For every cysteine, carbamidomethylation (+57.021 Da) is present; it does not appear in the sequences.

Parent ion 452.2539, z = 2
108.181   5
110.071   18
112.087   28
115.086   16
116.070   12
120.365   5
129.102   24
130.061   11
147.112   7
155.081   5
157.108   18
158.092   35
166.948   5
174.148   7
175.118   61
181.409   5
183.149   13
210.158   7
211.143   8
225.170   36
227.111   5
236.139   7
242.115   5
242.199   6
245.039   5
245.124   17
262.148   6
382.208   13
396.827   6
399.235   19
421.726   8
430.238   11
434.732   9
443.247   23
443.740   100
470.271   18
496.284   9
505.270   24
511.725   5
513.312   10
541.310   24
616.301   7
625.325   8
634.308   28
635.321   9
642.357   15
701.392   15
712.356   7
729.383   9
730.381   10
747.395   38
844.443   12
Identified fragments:
* 175.118 = y1
* 262.148 = y2
* 505.270 = y5
* 634.308 = y6
* 747.395 = y7
* 399.235 = b3
* 470.271 = b4
* 541.310 = b5
* 642.357 = b6
* 729.383 = b7
* 157.108 = y1-H2O
* 158.092 = y1-NH3
* 245.124 = y2-NH3
* 616.301 = y6-H2O
* 730.381 = y7-NH3
* 382.208 = b3-NH3
* 625.325 = b6-NH3
* 712.356 = b7-NH3
* 242.199 = a2
* 513.312 = a5
* 701.392 = a7
* 443.247 = precursor-H2O++
* 443.740 = precursor-NH3++
* 112.087 = immonium R-NH3
Match: RLEAATSR
Estimated confidence: 99%
Lower-ranked matches: none close
Modified residues: none
Elemental formula: C36H66N14O13
Calculated monoisotopic mass: 902.4934 Da
Precursor error: -0.1 ppm
Cleavages seen: 7 of 7
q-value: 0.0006
Stretches of unproven order: none

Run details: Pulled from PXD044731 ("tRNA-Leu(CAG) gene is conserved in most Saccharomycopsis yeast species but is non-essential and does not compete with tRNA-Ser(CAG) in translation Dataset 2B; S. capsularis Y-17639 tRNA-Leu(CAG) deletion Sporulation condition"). Organism of origin: Saccharomycopsis capsularis. Sample conditions: strain: NRRL Y-17639; genotype: tRNA-Leu(CAG) deletion; material: cells; treatment: sporulation condition; medium: YM agar; time: 24 days at 25 °C. For digestion, trypsin was used. Mass spectrometer: Q Exactive. Fragmentation method: HCD.